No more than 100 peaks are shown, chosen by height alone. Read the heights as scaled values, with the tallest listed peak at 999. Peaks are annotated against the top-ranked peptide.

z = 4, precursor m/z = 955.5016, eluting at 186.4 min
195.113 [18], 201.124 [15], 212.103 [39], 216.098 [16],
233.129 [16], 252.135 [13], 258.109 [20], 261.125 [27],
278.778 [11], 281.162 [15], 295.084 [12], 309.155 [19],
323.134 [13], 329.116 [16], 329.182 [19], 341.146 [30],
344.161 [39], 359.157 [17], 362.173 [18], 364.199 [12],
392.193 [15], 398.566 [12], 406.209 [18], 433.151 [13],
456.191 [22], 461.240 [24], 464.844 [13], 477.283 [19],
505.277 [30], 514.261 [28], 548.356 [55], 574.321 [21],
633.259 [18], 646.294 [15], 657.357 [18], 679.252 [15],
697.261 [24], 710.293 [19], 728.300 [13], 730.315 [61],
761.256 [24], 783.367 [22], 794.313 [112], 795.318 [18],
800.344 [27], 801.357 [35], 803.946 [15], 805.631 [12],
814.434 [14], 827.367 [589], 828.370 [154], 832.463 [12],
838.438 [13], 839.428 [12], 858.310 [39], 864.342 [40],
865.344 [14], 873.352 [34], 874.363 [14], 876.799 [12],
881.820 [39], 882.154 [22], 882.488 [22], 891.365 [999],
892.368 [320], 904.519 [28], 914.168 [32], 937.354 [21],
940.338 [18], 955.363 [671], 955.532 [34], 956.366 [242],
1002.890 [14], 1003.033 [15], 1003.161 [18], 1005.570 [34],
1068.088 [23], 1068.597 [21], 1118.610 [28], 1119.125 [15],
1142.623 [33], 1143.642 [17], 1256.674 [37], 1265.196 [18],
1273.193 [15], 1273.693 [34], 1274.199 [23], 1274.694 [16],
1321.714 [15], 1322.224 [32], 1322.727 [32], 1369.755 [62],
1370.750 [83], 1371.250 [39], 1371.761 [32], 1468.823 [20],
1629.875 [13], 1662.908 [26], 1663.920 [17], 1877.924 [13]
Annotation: none
Peptide call: no reliable match

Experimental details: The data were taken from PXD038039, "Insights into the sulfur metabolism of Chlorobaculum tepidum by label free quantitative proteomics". Sample species: Chlorobaculum tepidum TLS. Sample details: material: whole cell lysate; time: 40 hours post incubation. Digestion protease: trypsin. Fragmentation was carried out by HCD.